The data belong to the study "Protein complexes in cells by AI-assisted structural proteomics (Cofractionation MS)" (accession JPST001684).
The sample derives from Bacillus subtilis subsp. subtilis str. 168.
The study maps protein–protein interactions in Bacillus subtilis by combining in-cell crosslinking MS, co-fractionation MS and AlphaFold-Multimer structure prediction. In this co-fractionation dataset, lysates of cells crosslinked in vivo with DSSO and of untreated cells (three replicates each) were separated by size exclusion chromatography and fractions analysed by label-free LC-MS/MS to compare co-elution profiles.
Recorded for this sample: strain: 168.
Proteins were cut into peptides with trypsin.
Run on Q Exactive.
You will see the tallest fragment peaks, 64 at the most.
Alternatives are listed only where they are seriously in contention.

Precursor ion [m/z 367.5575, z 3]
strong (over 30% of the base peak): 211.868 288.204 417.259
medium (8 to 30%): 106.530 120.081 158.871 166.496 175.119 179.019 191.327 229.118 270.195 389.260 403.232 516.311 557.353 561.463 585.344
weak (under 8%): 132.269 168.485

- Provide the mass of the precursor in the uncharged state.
  It is 1099.651 Da, since (m/z − 1.00728) × 3 gives that value.

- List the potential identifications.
  RIFPAIDIR
Confidence in the match: near certain, 99%

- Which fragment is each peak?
  175.12 y1 +R | 288.20 y2 +I | 403.23 y3 +D | 516.31 y4 +I | 270.20 b2 +RI | 417.26 b3 +F | 585.34 b5 +PA | 389.26 a3 | 557.35 a5 | 229.12 int. ID | 120.08 immonium F

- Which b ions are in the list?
  b2, b3 and b5.

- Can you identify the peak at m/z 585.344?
  Peak at m/z 585.344, assigned b5: the first 5 residues (RIFPA), charge 1+.